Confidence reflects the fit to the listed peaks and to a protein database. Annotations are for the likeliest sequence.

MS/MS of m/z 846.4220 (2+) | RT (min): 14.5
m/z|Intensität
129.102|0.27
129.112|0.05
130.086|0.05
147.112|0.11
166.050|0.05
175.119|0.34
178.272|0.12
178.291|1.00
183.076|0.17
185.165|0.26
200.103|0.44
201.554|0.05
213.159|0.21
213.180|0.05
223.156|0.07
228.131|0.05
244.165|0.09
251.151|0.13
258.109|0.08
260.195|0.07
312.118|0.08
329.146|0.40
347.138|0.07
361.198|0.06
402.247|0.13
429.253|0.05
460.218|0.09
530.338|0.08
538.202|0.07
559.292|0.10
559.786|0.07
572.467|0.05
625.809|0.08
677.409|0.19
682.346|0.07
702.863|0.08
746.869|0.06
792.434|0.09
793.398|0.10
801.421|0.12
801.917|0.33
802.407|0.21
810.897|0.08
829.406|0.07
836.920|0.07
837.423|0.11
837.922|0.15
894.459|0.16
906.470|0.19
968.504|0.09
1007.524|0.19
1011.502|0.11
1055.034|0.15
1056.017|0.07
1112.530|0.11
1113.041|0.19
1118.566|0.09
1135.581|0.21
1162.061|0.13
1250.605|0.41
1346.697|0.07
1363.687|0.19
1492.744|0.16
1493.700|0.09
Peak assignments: 175.119 -> y1+ | 402.247 -> y3+ | 530.338 -> y4+ | 677.409 -> y5+ | 792.434 -> y6+ | 906.470 -> y7+ | 1007.524 -> y8+ | 1135.581 -> y9+ | 1250.605 -> y10+ | 625.809 -> y10++ | 1363.687 -> y11+ | 682.346 -> y11++ | 1492.744 -> y12+ | 746.869 -> y12++ | 810.897 -> y13++ | 200.103 -> b2+ | 329.146 -> b3+ | 1118.566 -> y9-NH3+ | 559.292 -> y9-H2O++ | 559.786 -> y9-NH3++ | 183.076 -> b2-NH3+ | 312.118 -> b3-NH3+ | 837.423 -> p-H2O++ | 228.131 -> NL internal | 258.109 -> QE internal | 129.112 -> immonium R | 837.922 -> p-H2O++ M+1
Proposed peptides:
- AQEIDQTNDFKNLR [99%]
Monoisotopic mass: 1690.8275 Da
Precursor error: +1.2 ppm
Matched intensity: 46%
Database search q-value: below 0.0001
Protein match: Isovaleryl-CoA dehydrogenase, mitochondrial (Ivd, Q9JHI5)
Observed mass: 1690.829 Da

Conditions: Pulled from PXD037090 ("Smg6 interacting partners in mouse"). This one is from Mus musculus. Conditions of this sample: material: chromatoid body from testis; genotype: Smg6 germ-cell conditional knockout (Ngn3-Cre); extract: DDX4 immunoprecipitation (chromatoid body isolation). The proteins underwent trypsin digestion. The instrument in this experiment was LTQ Orbitrap Elite; ions were fragmented by HCD.